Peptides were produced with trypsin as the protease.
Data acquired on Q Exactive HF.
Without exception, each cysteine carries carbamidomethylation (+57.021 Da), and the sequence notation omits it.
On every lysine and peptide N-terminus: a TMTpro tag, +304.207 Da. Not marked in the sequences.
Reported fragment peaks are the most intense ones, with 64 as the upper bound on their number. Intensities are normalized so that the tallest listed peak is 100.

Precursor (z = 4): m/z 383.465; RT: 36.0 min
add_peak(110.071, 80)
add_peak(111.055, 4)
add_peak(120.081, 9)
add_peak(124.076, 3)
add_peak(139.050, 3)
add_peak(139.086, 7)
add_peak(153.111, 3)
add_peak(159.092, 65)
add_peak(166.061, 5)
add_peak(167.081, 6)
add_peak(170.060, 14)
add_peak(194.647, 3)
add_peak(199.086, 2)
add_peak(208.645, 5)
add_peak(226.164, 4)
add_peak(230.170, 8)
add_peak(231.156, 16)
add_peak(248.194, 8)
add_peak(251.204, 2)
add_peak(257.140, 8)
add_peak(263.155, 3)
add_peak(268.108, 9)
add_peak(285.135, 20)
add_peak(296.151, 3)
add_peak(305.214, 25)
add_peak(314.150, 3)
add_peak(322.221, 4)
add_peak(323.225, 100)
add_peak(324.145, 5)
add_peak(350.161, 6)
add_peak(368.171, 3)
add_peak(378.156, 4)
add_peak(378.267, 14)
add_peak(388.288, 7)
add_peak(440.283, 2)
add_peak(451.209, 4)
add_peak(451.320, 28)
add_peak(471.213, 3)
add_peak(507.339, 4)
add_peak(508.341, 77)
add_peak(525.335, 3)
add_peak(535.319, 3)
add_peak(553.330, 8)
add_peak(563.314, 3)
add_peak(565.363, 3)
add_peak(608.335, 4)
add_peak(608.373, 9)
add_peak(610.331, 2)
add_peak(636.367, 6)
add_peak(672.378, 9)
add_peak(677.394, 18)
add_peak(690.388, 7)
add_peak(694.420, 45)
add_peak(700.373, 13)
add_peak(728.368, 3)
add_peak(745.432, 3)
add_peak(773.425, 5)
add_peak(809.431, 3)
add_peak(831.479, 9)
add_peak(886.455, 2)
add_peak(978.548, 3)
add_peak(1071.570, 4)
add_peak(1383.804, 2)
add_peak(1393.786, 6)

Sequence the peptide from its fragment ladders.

A precursor at m/z 383.465 with charge 4+ means a neutral mass of 1529.831 Da.

From a start of water plus a proton (19.018), the y ions read from the C-terminal end:
y1 451.320: +432.302 = K(+304.21)
y2 508.341: +57.021 = G
y3 694.420: +186.079 = W
y4 831.479: +137.059 = H
y5 978.548: +147.069 = F
From the last y ion to the whole peptide (MH+): 552.29 = perhaps M(+15.99) + T, after taking off the terminal +304.21 (order unknown)

That gives <gap 552.29>FHWGK; these steps do not settle the rest.

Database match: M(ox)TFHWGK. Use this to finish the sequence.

552.29: (tmtpro)-M(ox)T, 552.290 by calculation
Whole peptide: calculated 1529.831 Da, measured 1529.831.

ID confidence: 0.99
Interpreted peaks:
mz,ion
110.071,Imm-H
120.081,Imm-F
159.092,Imm-W
226.164,y1 2+
257.140,int FH-CO
285.135,int FH
296.151,int HW-CO
305.214,cleaved tag
324.145,int HW
451.320,y1
471.213,int FHW
508.341,y2
636.367,b3-CH4SO
677.394,y3-NH3
694.420,y3
773.425,b4-CH4SO
831.479,y4
978.548,y5